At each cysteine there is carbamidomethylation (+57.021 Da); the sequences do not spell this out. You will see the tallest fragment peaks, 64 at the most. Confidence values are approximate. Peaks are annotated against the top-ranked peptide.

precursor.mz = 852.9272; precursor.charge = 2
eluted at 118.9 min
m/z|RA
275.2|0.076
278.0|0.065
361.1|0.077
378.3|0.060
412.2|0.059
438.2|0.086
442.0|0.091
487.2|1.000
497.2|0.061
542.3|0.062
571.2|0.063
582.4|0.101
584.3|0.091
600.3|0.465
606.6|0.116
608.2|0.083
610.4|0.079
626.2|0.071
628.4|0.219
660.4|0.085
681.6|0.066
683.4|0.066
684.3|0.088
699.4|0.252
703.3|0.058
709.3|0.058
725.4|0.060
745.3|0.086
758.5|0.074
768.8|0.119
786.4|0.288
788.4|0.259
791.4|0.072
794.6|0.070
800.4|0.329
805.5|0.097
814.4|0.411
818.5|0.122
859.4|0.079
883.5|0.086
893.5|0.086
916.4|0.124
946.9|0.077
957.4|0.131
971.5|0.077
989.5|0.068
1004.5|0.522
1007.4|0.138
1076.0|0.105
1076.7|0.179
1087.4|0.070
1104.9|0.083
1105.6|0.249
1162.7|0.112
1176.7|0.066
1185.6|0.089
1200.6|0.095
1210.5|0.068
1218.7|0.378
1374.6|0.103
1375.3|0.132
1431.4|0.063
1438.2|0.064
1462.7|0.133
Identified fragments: 275.2 [y3] | 487.2 [y5] | 600.3 [y6] | 681.6 [y7-18] | 683.4 [b7-18] | 684.3 [b7-17] | 699.4 [y7] | 788.4 [b8] | 859.4 [b9] | 989.5 [b10-17] | 1004.5 [y10] | 1087.4 [b11-18] | 1105.6 [b11] | 1162.7 [y12] | 1200.6 [b12-18] | 1218.7 [b12] | 1462.7 [y15]
Best candidate: IENADSASAFVIPDGAK
Estimated confidence: near certain, 99%
Modified residues: none
Monoisotopic mass: 1703.8366 Da
Cleavages seen: 9 of 16
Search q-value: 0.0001
Residues whose order the peaks leave open: I1-E2, N3-D5, S6-A7, P13-D14, G15-K17

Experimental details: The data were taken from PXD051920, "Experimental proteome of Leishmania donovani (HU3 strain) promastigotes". Species of origin: Leishmania donovani. Deep proteome profiling of Leishmania donovani HU3 promastigotes used for proteogenomic re-annotation of the genome, including new protein-coding genes, N-terminal extensions and post-translational modifications. A single cultured sample was digested by different procedures (S-Trap or in-gel, trypsin or chymotrypsin) and analysed by LC-MS/MS; there are no experimental groups. Experimental condition: strain: HU3; material: promastigote cells; time: mid-logarithmic growth phase; medium: RPMI with 10% fetal bovine serum and hemin. Proteolysis was carried out with trypsin. The measurements were made on LTQ Orbitrap Velos. The fragment scans are low resolution (about ±0.5 m/z).